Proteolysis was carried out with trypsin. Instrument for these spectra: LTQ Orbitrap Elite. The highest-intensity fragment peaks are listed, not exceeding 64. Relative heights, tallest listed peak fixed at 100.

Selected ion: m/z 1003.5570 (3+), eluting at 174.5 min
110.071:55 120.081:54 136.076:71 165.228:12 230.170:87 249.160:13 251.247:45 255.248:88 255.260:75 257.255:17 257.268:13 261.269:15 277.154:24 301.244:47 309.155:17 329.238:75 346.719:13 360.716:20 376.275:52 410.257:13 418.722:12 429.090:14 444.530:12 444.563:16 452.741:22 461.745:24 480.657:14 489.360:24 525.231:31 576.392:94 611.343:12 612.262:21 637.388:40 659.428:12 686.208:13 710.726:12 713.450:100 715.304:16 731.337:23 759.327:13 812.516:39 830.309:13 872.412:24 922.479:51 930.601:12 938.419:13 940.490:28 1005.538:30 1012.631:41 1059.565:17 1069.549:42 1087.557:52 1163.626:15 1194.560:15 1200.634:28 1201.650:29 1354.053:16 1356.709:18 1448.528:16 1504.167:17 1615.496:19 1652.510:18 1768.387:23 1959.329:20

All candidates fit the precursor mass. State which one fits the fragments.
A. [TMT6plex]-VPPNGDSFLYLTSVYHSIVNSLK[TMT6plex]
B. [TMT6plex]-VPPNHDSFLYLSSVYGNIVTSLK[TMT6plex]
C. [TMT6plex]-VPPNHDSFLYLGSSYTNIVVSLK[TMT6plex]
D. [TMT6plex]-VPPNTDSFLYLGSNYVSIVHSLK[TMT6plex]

D. Matched b and y ions per candidate: 5 for A, 5 for B, 5 for C and 11 for D.

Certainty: 99%
Matched peaks: 713.450 y(4), 576.392 y(3), 230.170 intact tag, 329.238 b(1), 136.076 immonium Y, 110.071 immonium H, 120.081 immonium F, 1087.557 b(8), 376.275 y(1), 922.479 b(7)-H2O, 301.244 a(1), 1069.549 b(8)-H2O, 1012.631 y(7), 637.388 b(4), 812.516 y(5), 525.231 int(PPNTD), 1200.634 b(9), 940.490 b(7), 489.360 y(2), 277.154 int(LY), 612.262 int(PPNTDS), 1059.565 a(8), 309.155 int(PPN), 249.160 int(LY-CO)